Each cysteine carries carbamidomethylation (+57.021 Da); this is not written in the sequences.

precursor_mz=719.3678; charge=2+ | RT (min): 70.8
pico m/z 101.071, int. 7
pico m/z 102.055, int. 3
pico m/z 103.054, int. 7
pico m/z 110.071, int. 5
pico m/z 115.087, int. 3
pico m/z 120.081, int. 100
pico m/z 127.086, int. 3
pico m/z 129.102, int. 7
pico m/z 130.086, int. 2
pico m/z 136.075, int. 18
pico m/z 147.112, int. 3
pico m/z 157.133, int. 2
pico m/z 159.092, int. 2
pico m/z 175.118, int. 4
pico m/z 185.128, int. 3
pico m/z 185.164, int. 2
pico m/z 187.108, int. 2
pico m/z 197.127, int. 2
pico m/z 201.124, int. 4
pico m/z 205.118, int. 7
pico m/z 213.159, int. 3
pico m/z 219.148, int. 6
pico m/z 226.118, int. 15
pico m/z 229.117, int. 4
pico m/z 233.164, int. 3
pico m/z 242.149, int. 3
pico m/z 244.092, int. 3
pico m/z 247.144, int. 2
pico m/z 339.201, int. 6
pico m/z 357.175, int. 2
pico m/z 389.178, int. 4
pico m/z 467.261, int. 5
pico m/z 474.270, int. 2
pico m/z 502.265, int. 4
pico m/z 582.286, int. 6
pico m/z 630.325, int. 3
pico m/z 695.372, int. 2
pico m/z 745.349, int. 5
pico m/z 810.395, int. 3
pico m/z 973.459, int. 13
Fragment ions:
205.118	y2 +VS
389.178	b3 +YPQ
502.265	b4 +L
630.325	b5 +Q
745.349	b6 +D
973.459	b8 +LD
187.108	y2-H2O
474.270	a4
201.124	int(DL-CO)
219.148	int(FV-CO)
226.118	int(PQ)
229.117	int(DL)
242.149	int(QL)
244.092	int(QD)
247.144	int(FV)
339.201	int(PQL)
357.175	int(LQD)
467.261	int(PQLQ)
582.286	int(PQLQD)
695.372	int(PQLQDL)
101.071	Imm-Q
120.081	Imm-F
136.075	Imm-Y
Interpretation: YPQLQDLDIFVS [0.50]; YPQLQDLDLFVS [0.50]
The I/L forms fit the peaks equally well.
Neutral mass: 1436.721 Da

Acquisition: Proteolysis was carried out with trypsin. Fragmentation was carried out by HCD.